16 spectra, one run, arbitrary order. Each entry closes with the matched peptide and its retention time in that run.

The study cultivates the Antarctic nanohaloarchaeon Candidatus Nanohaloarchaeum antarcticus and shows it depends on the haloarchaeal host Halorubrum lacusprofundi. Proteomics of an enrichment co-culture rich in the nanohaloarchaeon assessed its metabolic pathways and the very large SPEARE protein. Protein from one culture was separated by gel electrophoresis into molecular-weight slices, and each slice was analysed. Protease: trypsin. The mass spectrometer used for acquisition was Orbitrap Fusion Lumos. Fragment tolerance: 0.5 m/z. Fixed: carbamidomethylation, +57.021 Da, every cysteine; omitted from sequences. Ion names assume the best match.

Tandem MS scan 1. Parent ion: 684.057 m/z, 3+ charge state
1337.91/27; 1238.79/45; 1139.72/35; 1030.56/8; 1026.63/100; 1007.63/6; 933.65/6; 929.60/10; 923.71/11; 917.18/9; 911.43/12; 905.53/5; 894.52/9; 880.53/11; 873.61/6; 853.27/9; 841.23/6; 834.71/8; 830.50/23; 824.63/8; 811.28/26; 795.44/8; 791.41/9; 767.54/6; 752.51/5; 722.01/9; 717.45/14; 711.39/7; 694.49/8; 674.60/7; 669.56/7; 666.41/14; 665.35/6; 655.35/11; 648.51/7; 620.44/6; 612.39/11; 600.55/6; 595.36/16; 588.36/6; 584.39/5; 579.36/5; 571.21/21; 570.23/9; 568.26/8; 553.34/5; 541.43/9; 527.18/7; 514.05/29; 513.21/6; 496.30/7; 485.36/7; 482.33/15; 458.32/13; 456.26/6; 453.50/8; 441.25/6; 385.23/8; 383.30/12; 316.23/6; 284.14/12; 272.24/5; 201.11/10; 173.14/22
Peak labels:
- 173.14: a2
- 201.11: b2
- 316.23: b3
- 514.05: y9^2+
- 527.18: b5
- 588.36: y5
- 655.35: y17^3+
- 669.56: y12^2+
- 717.45: y6
- 795.44: b7-NH3
- 811.28: y14^2+
- 830.50: y7
- 853.27: b15^2+
- 894.52: b8-NH3
- 911.43: b8
- 917.18: b16^2+
- 929.60: y8
- 1007.63: b9-NH3
- 1026.63: y9
- 1139.72: y10
- 1238.79: y11
- 1337.91: y12
Ranked matches:
- SLDNPWVVLPVIEELKAK [confident]
RT: 42.2 min

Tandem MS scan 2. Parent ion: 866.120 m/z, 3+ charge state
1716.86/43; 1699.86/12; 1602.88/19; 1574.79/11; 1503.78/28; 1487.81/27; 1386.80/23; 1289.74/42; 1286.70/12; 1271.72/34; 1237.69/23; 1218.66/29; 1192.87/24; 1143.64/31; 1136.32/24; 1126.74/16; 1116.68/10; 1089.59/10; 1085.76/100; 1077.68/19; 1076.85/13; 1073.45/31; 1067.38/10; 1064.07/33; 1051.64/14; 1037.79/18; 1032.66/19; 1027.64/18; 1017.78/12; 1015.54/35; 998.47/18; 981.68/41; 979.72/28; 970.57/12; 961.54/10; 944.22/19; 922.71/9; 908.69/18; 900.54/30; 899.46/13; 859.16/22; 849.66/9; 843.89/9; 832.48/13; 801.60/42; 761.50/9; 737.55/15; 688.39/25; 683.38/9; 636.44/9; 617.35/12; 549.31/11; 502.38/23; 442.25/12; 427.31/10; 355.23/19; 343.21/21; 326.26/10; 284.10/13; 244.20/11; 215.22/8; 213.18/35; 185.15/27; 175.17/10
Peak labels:
- 175.17: y1
- 185.15: a2
- 213.18: b2
- 326.26: b3
- 427.31: b4
- 502.38: y4
- 617.35: y5
- 636.44: y11^2+
- 688.39: y6
- 801.60: y7
- 859.16: y15^2+
- 899.46: y16-H2O^2+
- 900.54: y8
- 908.69: y16^2+
- 944.22: y17^2+
- 970.57: y18-H2O^2+
- 979.72: y18^2+
- 981.68: b19-H2O^2+
- 998.47: y9-NH3
- 1015.54: y9
- 1085.76: y20^2+
- 1136.32: y21^2+
- 1143.64: y10
- 1192.87: y22^2+
- 1271.72: y11
- 1386.80: y12
- 1487.81: y13
- 1602.88: y14
- 1699.86: y15-NH3
- 1716.86: y15
Ranked matches:
- LVLTPDAAVNDTDKQDVIADVLDR [confident]
RT: 37.4 min

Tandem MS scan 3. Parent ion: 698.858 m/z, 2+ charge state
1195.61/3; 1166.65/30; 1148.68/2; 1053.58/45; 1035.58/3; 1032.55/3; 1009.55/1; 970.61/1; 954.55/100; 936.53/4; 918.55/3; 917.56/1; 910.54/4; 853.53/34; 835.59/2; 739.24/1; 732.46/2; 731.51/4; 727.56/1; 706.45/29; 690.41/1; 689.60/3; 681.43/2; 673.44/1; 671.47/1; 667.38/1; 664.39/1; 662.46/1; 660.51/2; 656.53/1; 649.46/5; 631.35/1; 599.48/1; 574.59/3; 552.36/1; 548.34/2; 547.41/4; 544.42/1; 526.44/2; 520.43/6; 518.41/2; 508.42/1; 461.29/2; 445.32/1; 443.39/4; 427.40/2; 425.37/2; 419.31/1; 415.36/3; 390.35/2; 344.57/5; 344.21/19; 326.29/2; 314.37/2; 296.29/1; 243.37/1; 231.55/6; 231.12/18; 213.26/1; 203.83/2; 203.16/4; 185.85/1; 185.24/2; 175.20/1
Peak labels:
- 203.16: a2
- 231.12: b2
- 344.21: b3
- 415.36: a4
- 443.39: b4
- 520.43: y4
- 649.46: y5
- 706.45: y6
- 835.59: y7-H2O
- 853.53: y7
- 936.53: y8-H2O
- 954.55: y8
- 1035.58: y9-H2O
- 1053.58: y9
- 1166.65: y10
Ranked matches:
- TELVTFGETMLR [confident]
RT: 36.7 min

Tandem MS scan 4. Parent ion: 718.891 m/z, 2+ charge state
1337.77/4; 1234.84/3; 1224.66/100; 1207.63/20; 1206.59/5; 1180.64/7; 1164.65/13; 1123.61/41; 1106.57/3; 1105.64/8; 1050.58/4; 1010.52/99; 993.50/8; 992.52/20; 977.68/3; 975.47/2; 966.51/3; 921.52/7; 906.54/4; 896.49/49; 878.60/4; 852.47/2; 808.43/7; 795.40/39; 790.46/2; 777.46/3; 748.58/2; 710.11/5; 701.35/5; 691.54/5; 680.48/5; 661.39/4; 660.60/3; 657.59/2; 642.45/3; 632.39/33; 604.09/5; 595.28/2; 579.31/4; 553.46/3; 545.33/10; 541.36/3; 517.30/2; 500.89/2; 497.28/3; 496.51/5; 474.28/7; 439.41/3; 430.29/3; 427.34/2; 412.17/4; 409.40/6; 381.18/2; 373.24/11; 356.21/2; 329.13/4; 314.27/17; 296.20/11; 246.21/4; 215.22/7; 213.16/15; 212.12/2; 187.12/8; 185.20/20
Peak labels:
- 185.20: a2
- 213.16: b2
- 296.20: b3-H2O
- 314.27: b3
- 356.21: y3-NH3
- 373.24: y3
- 409.40: b4-H2O
- 427.34: b4
- 474.28: y4
- 541.36: b5
- 545.33: y5
- 632.39: y6
- 642.45: b6
- 795.40: y7
- 896.49: y8
- 992.52: y9-H2O
- 1010.52: y9
- 1105.64: y10-H2O
- 1123.61: y10
- 1206.59: y11-H2O
- 1207.63: y11-NH3
- 1224.66: y11
- 1337.77: y12
Ranked matches:
- VITLNTYSATPTR [confident]
RT: 29.7 min

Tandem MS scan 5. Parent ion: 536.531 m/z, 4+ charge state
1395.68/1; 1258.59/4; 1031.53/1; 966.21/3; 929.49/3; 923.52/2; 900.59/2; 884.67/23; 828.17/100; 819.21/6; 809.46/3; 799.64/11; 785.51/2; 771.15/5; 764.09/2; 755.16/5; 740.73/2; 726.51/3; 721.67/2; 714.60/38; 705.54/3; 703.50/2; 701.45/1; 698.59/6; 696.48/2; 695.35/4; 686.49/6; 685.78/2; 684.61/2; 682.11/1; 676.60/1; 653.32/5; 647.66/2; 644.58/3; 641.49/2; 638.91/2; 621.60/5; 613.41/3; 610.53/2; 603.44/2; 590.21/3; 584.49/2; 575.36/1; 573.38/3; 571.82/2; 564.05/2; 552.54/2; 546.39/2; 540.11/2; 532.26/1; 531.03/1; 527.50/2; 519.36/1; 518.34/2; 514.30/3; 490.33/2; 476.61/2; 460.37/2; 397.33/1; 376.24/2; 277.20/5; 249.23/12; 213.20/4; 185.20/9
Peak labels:
- 185.20: a2
- 213.20: b2
- 376.24: b3
- 564.05: y9^2+
- 590.21: y16^3+
- 603.44: b6
- 613.41: y5
- 621.60: y10^2+
- 644.58: y17^3+
- 698.59: b7-H2O
- 705.54: y12-H2O^2+
- 714.60: y12^2+
- 726.51: y6
- 771.15: y13^2+
- 799.64: y14^2+
- 809.46: b15^2+
- 828.17: y15^2+
- 884.67: y16^2+
- 966.21: y17^2+
Ranked matches:
- VIYLGGLGEDREDLSEHLK [confident]
RT: 32.5 min

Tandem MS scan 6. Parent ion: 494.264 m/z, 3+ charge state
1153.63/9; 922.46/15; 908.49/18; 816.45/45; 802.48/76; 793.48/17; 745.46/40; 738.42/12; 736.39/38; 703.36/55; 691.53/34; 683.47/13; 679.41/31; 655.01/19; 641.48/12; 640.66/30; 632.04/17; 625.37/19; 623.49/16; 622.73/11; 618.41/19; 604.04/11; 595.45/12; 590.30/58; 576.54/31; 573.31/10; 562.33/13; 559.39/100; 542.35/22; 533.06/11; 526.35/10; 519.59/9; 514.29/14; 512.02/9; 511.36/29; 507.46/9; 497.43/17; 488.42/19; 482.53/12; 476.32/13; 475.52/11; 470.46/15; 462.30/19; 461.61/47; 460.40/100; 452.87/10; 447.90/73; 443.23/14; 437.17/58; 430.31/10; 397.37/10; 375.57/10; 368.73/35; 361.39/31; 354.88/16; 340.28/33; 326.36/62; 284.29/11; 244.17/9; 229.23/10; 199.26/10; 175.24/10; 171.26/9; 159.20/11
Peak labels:
- 159.20: Imm-W
- 175.24: y1
- 340.28: b6^2+
- 361.39: y3
- 368.73: b7^2+
- 437.17: y11^3+
- 443.23: b4
- 452.87: b8-H2O^2+
- 460.40: y4
- 470.46: y8^2+
- 475.52: y12^3+
- 488.42: prec-H2O^3+
- 514.29: a5
- 542.35: b5
- 559.39: y5
- 595.45: b11-H2O^2+
- 655.01: y11^2+
- 679.41: b6
- 736.39: b7
- 745.46: y6
- 802.48: y7
- 922.46: b8
Ranked matches:
- GDNRVHGWVVSVR [confident]
RT: 27.7 min

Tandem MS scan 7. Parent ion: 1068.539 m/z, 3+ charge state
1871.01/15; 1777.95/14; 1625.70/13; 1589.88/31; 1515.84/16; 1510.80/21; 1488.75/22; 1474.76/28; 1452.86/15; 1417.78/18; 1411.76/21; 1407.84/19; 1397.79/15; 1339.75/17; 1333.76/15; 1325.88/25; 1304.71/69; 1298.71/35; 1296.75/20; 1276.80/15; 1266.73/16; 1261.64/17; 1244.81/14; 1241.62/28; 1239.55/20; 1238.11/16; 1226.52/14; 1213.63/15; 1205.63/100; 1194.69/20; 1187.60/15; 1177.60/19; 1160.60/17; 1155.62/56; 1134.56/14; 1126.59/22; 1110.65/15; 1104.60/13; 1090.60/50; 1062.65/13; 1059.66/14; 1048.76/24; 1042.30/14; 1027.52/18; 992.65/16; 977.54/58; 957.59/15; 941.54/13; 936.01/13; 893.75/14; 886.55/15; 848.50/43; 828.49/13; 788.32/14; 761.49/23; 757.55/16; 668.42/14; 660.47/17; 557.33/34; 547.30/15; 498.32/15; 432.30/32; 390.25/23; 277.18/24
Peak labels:
- 277.18: b2
- 390.25: b3
- 432.30: y4
- 547.30: y5
- 660.47: y6
- 761.49: y7
- 848.50: y8 or b7
- 941.54: b18-H2O^2+
- 977.54: y9
- 1048.76: b20-H2O^2+
- 1062.65: prec-H2O^3+
- 1090.60: y10
- 1155.62: b10
- 1187.60: y11-H2O
- 1205.63: y11
- 1304.71: y12
- 1407.84: y27^2+
- 1417.78: y13
- 1474.76: y14
- 1589.88: y15
Ranked matches:
- YLIVPM(ox)DHGLTMGAVDGLVDIESTIDGVTR [confident]
RT: 43.4 min

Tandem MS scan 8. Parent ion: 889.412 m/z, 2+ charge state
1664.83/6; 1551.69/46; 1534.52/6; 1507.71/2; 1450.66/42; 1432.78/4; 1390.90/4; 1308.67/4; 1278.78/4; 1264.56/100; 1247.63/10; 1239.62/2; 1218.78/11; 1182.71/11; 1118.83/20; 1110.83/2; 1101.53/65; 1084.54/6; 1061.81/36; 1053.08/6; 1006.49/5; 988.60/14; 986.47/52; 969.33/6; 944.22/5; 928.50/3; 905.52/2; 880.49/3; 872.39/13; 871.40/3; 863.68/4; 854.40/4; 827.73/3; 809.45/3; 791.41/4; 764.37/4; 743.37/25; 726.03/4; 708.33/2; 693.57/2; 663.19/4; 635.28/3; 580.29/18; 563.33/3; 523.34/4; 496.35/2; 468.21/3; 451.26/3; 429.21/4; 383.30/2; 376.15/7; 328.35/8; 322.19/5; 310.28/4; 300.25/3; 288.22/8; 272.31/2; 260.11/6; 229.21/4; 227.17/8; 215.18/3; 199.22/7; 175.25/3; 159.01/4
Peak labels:
- 159.01: Imm-W
- 175.25: y1
- 199.22: a2
- 227.17: b2
- 300.25: a3
- 310.28: b3-H2O
- 328.35: b3
- 376.15: y3
- 496.35: b4-H2O
- 523.34: y4
- 563.33: y5-NH3
- 580.29: y5
- 726.03: y11^2+
- 743.37: y6
- 764.37: a6
- 854.40: y7-H2O
- 872.39: y7
- 880.49: prec-H2O^2+
- 986.47: y8
- 1084.54: y9-NH3
- 1101.53: y9
- 1247.63: y10-NH3
- 1264.56: y10
- 1450.66: y11
- 1551.69: y12
- 1664.83: y13
Ranked matches:
- ILTWYDNEYGFSNR [confident]
RT: 35.5 min

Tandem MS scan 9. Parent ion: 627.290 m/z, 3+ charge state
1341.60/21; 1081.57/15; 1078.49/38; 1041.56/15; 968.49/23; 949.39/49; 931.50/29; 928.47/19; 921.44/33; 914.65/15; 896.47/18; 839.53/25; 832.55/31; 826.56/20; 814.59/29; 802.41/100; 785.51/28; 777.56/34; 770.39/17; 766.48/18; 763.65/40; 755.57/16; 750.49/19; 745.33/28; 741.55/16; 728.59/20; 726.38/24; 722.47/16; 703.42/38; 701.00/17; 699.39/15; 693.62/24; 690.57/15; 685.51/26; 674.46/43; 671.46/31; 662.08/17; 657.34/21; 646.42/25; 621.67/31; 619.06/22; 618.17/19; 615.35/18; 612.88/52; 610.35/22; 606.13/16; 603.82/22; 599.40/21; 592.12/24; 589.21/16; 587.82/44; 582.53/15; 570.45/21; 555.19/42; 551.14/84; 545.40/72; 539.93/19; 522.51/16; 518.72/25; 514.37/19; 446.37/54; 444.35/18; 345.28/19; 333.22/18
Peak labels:
- 345.28: y3
- 444.35: y4
- 539.93: y9^2+ or b9^2+
- 545.40: y5
- 603.82: b10^2+
- 621.67: prec-H2O^3+
- 674.46: y6
- 745.33: b6
- 802.41: y7 or b7
- 931.50: y8
- 949.39: b8
- 1078.49: b9
Ranked matches:
- WRGDDDGFEQETVAVR [confident]
RT: 28.7 min

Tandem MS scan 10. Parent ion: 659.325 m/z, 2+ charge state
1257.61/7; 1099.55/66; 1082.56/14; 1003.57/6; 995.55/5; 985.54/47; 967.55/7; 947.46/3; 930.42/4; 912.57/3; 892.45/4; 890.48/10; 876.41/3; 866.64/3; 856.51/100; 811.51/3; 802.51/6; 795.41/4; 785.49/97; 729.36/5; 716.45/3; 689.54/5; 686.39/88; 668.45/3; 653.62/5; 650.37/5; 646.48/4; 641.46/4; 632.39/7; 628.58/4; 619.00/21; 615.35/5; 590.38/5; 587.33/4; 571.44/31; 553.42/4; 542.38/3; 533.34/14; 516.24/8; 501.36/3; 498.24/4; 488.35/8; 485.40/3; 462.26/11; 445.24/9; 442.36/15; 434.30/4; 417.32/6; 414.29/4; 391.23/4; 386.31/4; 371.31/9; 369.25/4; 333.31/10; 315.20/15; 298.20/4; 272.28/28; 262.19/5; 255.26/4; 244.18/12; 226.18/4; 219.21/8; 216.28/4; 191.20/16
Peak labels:
- 191.20: a2
- 219.21: b2
- 255.26: y2-NH3
- 272.28: y2
- 315.20: b3-H2O
- 333.31: b3
- 371.31: y3
- 434.30: a4
- 442.36: y4
- 445.24: b4-NH3
- 462.26: b4
- 516.24: b5-NH3
- 533.34: b5
- 553.42: y5-H2O
- 571.44: y5
- 615.35: b6-NH3
- 632.39: b6
- 650.37: prec-H2O^2+
- 668.45: y6-H2O
- 686.39: y6
- 729.36: b7-H2O
- 785.49: y7
- 856.51: y8
- 876.41: b8
- 930.42: b9-NH3
- 947.46: b9
- 967.55: y9-H2O
- 985.54: y9
- 1082.56: y10-NH3
- 1099.55: y10
Ranked matches:
- AFNEAVDEAVPR [confident]
RT: 29.0 min

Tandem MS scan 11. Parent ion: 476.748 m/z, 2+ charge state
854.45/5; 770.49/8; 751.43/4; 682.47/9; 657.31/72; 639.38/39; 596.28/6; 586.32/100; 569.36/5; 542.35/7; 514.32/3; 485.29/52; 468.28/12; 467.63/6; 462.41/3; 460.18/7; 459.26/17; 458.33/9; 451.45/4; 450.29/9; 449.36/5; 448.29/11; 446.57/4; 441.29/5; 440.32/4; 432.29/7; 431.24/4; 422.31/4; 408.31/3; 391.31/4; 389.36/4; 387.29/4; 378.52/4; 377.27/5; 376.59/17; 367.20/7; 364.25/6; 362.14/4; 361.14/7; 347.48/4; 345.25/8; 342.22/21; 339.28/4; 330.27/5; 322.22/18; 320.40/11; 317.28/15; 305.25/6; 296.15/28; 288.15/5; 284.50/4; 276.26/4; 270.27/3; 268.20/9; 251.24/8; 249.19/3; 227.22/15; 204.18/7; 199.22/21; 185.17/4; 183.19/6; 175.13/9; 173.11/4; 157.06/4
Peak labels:
- 175.13: y1
- 183.19: b2
- 268.20: a3
- 296.15: b3
- 305.25: y2-NH3
- 320.40: y5-H2O^2+
- 322.22: y2
- 367.20: b4
- 440.32: a5
- 450.29: b5-H2O
- 485.29: y3
- 569.36: y4-NH3
- 586.32: y4
- 639.38: y5-H2O
- 657.31: y5
- 770.49: y6
Ranked matches:
- (pyro)-QALATYFR [confident]
RT: 37.0 min

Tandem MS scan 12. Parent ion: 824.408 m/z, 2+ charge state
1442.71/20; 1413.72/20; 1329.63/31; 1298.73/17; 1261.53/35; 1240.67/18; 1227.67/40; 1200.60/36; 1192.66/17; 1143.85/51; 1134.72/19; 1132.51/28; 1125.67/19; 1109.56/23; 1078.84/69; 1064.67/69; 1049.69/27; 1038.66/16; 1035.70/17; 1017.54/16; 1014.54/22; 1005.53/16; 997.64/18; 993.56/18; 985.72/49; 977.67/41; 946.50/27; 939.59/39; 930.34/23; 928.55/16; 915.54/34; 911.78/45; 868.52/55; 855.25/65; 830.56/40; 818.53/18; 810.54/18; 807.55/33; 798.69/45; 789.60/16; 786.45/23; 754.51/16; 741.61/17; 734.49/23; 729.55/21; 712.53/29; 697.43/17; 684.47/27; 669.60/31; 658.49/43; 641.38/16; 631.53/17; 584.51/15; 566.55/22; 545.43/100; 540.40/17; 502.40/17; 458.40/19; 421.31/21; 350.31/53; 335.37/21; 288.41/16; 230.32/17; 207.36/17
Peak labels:
- 335.37: y3
- 350.31: b3
- 421.31: b4
- 545.43: y5
- 658.49: y6
- 712.53: y7-NH3
- 729.55: y7
- 818.53: b7
- 830.56: y8
- 977.67: y9
- 1064.67: y10
- 1200.60: b11
- 1227.67: y11
- 1298.73: y12
- 1413.72: y13
Ranked matches:
- AYDAYSFTALPIMGK [confident]
RT: 38.5 min

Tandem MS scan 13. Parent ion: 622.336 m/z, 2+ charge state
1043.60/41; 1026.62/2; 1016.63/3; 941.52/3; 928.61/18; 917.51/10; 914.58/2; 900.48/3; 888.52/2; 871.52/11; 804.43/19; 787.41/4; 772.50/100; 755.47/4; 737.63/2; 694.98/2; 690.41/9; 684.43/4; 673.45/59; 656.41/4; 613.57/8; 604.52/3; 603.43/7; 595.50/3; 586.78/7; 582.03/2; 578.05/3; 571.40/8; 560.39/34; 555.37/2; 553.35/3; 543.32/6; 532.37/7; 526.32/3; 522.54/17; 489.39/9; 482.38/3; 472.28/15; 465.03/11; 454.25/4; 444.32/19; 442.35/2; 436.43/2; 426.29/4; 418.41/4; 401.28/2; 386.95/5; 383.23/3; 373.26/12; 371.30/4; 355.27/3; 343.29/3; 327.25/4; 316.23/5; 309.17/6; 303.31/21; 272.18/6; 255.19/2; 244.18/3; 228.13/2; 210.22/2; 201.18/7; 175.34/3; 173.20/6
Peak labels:
- 173.20: a2
- 175.34: y1
- 201.18: b2
- 303.31: y2
- 316.23: b3
- 355.27: b4-H2O
- 373.26: b4
- 401.28: y3-NH3
- 418.41: y3
- 436.43: y8^2+
- 444.32: a5
- 454.25: b5-H2O
- 465.03: y9^2+
- 472.28: b5
- 489.39: y4
- 522.54: y10^2+
- 553.35: b6-H2O
- 560.39: y5
- 571.40: b6
- 673.45: y6
- 684.43: b7
- 772.50: y7
- 871.52: y8
- 928.61: y9
- 941.52: b10
- 1026.62: y10-NH3
- 1043.60: y10
Ranked matches:
- AEDGVVLAADKR [confident]
RT: 24.4 min

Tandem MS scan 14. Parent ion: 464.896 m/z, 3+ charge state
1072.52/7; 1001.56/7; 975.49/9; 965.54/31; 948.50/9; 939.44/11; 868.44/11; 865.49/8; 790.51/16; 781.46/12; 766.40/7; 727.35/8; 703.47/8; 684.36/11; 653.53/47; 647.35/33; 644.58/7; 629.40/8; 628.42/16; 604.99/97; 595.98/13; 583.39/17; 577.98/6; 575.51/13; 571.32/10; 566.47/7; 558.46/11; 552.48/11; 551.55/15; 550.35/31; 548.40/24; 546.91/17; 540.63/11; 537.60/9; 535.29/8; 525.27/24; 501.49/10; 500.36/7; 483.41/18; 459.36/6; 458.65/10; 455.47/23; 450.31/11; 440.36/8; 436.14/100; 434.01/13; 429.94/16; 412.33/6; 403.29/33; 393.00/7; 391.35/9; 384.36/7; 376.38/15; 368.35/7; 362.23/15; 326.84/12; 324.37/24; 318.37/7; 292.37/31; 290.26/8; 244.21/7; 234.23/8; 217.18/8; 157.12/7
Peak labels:
- 157.12: a2
- 217.18: y2-NH3
- 234.23: y2
- 362.23: y4
- 368.35: b7-H2O^2+
- 436.14: y12^3+
- 525.27: y5
- 548.40: y10^2+
- 571.32: b11-H2O^2+
- 595.98: y11-H2O^2+
- 604.99: y11^2+
- 644.58: y12-H2O^2+
- 653.53: y12^2+
- 727.35: y7
- 868.44: b8
- 939.44: y9
Ranked matches:
- SPIRPDSDYGASK [confident]
RT: 22.5 min

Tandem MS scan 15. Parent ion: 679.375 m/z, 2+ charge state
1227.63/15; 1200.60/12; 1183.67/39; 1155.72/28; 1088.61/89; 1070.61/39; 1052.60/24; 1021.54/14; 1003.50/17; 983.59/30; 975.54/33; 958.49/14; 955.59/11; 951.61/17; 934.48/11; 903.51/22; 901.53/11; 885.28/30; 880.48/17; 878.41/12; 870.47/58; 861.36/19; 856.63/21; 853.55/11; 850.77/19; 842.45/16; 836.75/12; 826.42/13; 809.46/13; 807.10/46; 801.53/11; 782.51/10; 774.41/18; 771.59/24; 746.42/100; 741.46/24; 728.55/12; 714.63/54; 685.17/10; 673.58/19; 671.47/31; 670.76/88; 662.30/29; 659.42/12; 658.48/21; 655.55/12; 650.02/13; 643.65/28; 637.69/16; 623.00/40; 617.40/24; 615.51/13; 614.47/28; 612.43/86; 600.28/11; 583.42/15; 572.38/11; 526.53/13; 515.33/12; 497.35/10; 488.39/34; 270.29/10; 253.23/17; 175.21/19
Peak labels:
- 175.21: y1
- 253.23: b2-NH3
- 270.29: b2
- 488.39: y4
- 497.35: b4
- 612.43: b5
- 617.40: y5
- 623.00: y10^2+
- 670.76: prec-H2O^2+
- 741.46: b6
- 746.42: y6
- 842.45: a7
- 853.55: b7-NH3
- 861.36: y7
- 870.47: b7
- 955.59: a8
- 958.49: y8-NH3
- 975.54: y8
- 983.59: b8
- 1052.60: b9-H2O
- 1070.61: b9
- 1088.61: y9
- 1155.72: a10
- 1183.67: b10
Ranked matches:
- IRLNDEELSIR [confident]
RT: 29.6 min

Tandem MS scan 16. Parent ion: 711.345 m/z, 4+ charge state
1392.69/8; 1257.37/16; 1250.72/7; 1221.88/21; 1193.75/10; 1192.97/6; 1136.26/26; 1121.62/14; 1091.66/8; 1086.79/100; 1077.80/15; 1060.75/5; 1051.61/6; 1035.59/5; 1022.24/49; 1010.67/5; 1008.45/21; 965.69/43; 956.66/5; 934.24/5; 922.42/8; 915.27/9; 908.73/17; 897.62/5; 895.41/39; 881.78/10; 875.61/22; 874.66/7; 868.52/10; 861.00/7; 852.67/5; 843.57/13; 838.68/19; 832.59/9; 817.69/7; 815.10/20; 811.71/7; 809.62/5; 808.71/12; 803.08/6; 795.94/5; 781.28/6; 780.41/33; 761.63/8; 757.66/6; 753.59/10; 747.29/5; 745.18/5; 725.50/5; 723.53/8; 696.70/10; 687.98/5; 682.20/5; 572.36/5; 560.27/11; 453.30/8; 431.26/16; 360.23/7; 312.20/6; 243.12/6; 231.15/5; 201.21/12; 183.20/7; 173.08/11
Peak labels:
- 173.08: a2
- 183.20: b2-H2O
- 201.21: b2
- 312.20: b3-H2O
- 360.23: y4
- 431.26: y5
- 560.27: y6
- 572.36: b6
- 780.41: y8
- 781.28: y8 isotope
- 815.10: y23^3+
- 838.68: y24^3+
- 843.57: y16^2+
- 881.78: y25^3+
- 895.41: y9
- 915.27: y26^3+
- 956.66: y18-H2O^2+
- 965.69: y18^2+
- 1008.45: y10
- 1022.24: y19^2+
- 1051.61: b20-H2O^2+
- 1060.75: b20^2+
- 1086.79: y20^2+
- 1121.62: y11
- 1136.26: y21^2+
- 1221.88: y23^2+
- 1250.72: y12
- 1257.37: y24^2+
Ranked matches:
- VTEAGNVEIDEARAHELLDGYEAAGGR [confident]
RT: 33.3 min